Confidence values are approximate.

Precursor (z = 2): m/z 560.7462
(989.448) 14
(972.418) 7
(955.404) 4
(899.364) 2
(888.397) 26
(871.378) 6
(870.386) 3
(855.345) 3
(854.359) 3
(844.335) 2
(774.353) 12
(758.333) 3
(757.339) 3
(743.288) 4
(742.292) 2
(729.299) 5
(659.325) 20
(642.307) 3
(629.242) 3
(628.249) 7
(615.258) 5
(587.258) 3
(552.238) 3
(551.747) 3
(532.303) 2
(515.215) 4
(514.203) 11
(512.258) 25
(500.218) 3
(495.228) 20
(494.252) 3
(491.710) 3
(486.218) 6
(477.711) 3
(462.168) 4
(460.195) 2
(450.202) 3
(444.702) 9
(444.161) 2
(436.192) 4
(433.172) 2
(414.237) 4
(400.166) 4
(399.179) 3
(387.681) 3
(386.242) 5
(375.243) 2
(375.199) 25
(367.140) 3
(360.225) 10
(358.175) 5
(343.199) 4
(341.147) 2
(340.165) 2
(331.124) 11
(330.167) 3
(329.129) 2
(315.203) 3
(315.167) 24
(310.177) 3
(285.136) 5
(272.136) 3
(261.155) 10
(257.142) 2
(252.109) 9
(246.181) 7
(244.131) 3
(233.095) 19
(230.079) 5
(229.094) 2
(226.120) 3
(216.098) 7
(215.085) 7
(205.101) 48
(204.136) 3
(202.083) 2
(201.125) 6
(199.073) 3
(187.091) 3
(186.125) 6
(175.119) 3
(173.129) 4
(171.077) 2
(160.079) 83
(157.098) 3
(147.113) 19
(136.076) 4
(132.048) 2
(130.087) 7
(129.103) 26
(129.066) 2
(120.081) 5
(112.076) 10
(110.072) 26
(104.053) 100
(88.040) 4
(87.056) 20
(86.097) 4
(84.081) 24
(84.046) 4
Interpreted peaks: 147.113: y1, 261.155: y2, 375.199: y3, 512.258: y4, 659.325: y5, 330.167: y5^2+, 774.353: y6, 387.681: y6^2+, 888.397: y7, 444.702: y7^2+, 989.448: y8, 495.228: y8^2+, 233.095: b2, 462.168: b4, 129.103: y1-H2O, 130.087: y1-NH3, 244.131: y2-NH3, 358.175: y3-NH3, 870.386: y7-H2O, 871.378: y7-NH3, 436.192: y7-NH3^2+, 972.418: y8-NH3, 486.218: y8-H2O^2+, 215.085: b2-H2O, 329.129: b3-H2O, 205.101: a2, 552.238: p-NH3^2+, 202.083: internal ND-CO, 216.098: internal TN, 229.094: internal NN, 230.079: internal ND, 252.109: internal HN, 257.142: internal FH-CO, 285.136: internal FH, 331.124: internal TND, 399.179: internal FHN, 514.203: internal NDFH, 84.081: imm. K-NH3, 87.056: imm. N, 88.040: imm. D, 104.053: imm. M, 110.072: imm. H, 120.081: imm. F
Best match: MTNDFHNNK
Est. probability: 99%
Next best: none found
Chemical formula: C46H69N15O16S
Monoisotopic mass: 1119.4767 Da
Intensity explained: 65%
Backbone bonds with an ion: 8 of 8
Residues whose order the peaks leave open: none

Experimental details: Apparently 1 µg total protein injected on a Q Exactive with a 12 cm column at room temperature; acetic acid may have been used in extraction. Enzyme used for proteolysis: trypsin. Dissociation method: HCD.